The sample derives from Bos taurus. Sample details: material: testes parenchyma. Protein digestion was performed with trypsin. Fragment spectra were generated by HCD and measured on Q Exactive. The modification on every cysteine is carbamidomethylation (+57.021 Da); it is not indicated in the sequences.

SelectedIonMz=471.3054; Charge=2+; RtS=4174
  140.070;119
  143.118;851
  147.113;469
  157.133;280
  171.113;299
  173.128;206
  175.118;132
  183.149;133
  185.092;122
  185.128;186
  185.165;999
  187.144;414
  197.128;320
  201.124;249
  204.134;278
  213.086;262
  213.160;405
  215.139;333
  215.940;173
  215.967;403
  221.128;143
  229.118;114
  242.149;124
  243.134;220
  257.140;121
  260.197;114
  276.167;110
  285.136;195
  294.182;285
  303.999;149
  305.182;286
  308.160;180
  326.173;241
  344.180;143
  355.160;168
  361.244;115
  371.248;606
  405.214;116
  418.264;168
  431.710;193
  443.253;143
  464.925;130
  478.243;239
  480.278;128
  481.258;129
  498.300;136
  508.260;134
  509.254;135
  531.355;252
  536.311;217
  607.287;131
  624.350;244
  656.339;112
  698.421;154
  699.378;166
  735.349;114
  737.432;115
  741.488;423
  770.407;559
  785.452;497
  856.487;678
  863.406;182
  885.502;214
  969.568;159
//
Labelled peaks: {"147.113": "y1 +K", "260.197": "y2 +L", "361.244": "y3 +T", "531.355": "y5 +GL", "741.488": "y7 +PL", "371.248": "y7^2", "201.124": "b2 +VT", "173.128": "a2"}
Proposed sequence: VTPLGLTLK
P(correct): 98%
Not ruled out: none found
PTMs: none; Calculated monoisotopic mass: 940.5957 Da; Bonds covered: 5 of 8; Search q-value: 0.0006; Organism: Bos taurus; Order taken from the database: V1-T2, P3-L4, G5-L6
Likely interfering peptide: GIAYIEFK/2 at m/z 470.76, with b2 171.113, b3 242.149, y2 294.182, b4 405.214, y4 536.311, y6 770.407